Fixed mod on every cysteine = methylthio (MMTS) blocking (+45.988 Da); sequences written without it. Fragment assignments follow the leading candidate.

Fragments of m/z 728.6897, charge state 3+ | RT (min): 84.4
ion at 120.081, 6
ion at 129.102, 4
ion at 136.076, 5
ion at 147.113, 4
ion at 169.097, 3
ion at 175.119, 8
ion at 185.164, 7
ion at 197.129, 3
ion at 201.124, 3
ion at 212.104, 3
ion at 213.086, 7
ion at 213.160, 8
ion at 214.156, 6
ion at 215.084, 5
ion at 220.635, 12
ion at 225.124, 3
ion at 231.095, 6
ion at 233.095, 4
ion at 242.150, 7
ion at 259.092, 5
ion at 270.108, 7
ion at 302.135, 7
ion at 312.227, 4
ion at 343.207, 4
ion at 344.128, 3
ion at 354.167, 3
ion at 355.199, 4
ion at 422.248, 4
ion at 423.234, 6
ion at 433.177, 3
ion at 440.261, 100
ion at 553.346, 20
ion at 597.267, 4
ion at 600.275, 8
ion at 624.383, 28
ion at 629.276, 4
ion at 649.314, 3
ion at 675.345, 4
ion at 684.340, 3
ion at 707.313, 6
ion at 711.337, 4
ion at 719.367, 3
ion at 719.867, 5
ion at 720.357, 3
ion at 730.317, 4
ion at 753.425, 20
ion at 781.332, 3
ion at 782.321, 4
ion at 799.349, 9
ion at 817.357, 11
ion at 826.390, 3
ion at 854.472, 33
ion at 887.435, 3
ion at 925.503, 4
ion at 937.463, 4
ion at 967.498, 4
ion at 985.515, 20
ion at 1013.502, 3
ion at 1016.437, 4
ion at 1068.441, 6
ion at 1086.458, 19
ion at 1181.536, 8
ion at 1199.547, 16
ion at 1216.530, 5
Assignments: y1 (175.119); y3 (343.207); y4 (440.261); y4^2+ (220.635); y5 (553.346); y6 (624.383); y7 (753.425); y8 (854.472); y9 (985.515); b2 (242.150); b5 (629.276); b7 (817.357); b10 (1086.458); b11 (1199.547); y4-H2O (422.248); y4-NH3 (423.234); y9-H2O (967.498); y13-H2O^2+ (675.345); b2-NH3 (225.124); b3-NH3 (354.167); b7-H2O (799.349); b10-H2O (1068.441); b11-H2O (1181.536); a2 (214.156); int PA (169.097); int PD (213.086); int MT-H2O (215.084); int ET (231.095); int MT (233.095); int EE (259.092); int PDG (270.108); int TEA (302.135); int MTEA (433.177)
Top hit: QLEEETSPDGIMTEALPPAR
Conf.: 99%
Other candidates: none in contention
Elemental formula: C92H150N24O35S
Monoisotopic mass: 2183.0416 Da
Error: +2.6 ppm
Bonds covered: 12 of 19
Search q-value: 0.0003
Source protein: NADH dehydrogenase [ubiquinone] 1 beta subcomplex subunit 9 (Ndufb9, B5DER0)
Position in protein: 139-158
Observed mass: 2183.047 Da
Stretches of unproven order: Q1-L2, T6-S7, P8-G10, P18-A19

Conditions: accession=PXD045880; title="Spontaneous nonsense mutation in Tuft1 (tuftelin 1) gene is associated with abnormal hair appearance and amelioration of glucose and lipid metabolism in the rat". Source organism: Rattus norvegicus. Conditions of this sample: strain: BXH6 recombinant inbred; material: liver; genotype: Tuft1 nonsense mutant. Digestion: trypsin. Tandem mass spectra were obtained on Orbitrap Exploris 480 by means of HCD fragmentation.